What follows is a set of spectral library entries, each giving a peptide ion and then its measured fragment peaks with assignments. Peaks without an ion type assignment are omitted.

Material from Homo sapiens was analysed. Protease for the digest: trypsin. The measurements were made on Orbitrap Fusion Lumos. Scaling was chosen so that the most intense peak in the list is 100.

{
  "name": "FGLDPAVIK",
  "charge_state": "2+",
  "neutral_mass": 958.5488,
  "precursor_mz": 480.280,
  "ms2": [[120.080, 100, "imm. F"], [129.102, 19, "y1-H2O"], [130.086, 8, "y1-NH3"], [147.112, 17, "y1"], [169.097, 5, "PA internal"], [177.102, 10, "a2"], [205.097, 18, "b2"], [260.196, 11, "y2"], [268.165, 13, "PAV internal"], [284.124, 7, "DPA internal"], [359.265, 5, "y3"], [381.249, 6, "PAVI internal"], [433.207, 5, "b4"], [527.355, 47, "y5"], [642.381, 11, "y6"], [755.463, 10, "y7"], [812.485, 34, "y8"]]
}
Chance of being right: 0.99

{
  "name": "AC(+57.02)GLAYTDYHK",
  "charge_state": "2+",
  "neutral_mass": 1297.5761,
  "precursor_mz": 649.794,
  "ms2": [[129.102, 35, "y1-H2O"], [130.086, 25, "y1-NH3"], [147.112, 50, "y1"], [204.079, 23, "a2"], [232.075, 42, "b2"], [266.160, 18, "y2-H2O"], [284.171, 42, "y2"], [289.096, 84, "b3"], [331.143, 22, "C(+57.02)GL internal"], [447.234, 28, "y3"], [614.274, 18, "y10^2"], [663.309, 31, "y5"], [737.324, 78, "b7"], [826.372, 57, "y6"], [897.409, 100, "y7"], [1067.513, 94, "y9"]]
}
Chance of being right: 0.99